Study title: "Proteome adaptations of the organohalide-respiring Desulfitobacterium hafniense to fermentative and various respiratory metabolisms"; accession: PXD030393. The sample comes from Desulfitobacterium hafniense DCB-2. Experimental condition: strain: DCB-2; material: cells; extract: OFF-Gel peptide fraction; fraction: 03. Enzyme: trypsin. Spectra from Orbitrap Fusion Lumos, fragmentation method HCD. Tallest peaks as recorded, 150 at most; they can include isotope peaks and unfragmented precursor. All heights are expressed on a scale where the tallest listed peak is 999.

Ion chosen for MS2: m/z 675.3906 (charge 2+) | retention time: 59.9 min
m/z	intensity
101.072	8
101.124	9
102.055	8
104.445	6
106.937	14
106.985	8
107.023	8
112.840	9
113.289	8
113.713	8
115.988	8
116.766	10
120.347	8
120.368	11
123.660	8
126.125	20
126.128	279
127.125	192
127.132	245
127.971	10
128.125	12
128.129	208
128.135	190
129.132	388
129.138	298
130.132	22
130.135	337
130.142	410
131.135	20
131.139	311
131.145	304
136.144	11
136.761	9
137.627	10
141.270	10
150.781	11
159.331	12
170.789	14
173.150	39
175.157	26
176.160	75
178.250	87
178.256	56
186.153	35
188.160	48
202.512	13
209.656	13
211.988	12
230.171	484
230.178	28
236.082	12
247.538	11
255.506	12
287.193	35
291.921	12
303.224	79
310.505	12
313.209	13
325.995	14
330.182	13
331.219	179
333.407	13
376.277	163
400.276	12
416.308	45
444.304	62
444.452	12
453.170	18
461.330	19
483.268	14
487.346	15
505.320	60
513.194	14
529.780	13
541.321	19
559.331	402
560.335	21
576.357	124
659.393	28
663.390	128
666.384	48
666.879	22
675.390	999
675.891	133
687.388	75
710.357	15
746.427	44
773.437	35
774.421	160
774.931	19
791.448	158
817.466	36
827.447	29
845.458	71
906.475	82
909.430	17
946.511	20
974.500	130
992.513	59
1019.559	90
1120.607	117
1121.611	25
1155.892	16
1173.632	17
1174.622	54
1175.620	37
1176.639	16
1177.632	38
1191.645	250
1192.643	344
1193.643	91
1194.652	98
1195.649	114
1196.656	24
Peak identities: y1 +K[TMT6plex] at 376.277, y2 +E at 505.320, y3 +A at 576.357, y4 +S at 663.390, y5 +Q at 791.448, y6 +D at 906.475, y7 +L at 1019.559, b1 +[TMT6plex]-T at 331.219, b2 +L at 444.304, b3 +D at 559.331, b4 +Q at 687.388, b5 +S at 774.421, b6 +A at 845.458, b7 +E at 974.500, y5-H2O at 773.437, b3-H2O at 541.321, b6-H2O at 827.447, a1 at 303.224, a2 at 416.308, a4 at 659.393, a5 at 746.427, a6 at 817.466, a7 at 946.511, prec-H2O^2+ at 666.384, prec^2+ at 675.390, imm. Q at 101.072, imm. E at 102.055, tag ion at 230.171, tag reporter at 126.125, tag reporter at 126.128, tag reporter at 127.125, tag reporter at 127.132, tag reporter at 128.125, tag reporter at 128.129, tag reporter at 128.135, tag reporter at 129.132, tag reporter at 129.138, tag reporter at 130.132, tag reporter at 130.135, tag reporter at 130.142, tag reporter at 131.135, tag reporter at 131.139, tag reporter at 131.145, b3 iso1 at 560.335, prec^2+ iso1 at 675.891
Peptide call: [TMT6plex]-TLDQSAEK[TMT6plex]
Conf.: 99%
Elemental formula: C52[13C]8H102N12[15N]2O20 | Calculated mass: 1348.7604 Da | Precursor error: +4.6 ppm | Explained intensity: 76% | Bonds covered: 7 of 7 | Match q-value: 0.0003 | Species: Desulfitobacterium hafniense | Order taken from the database: none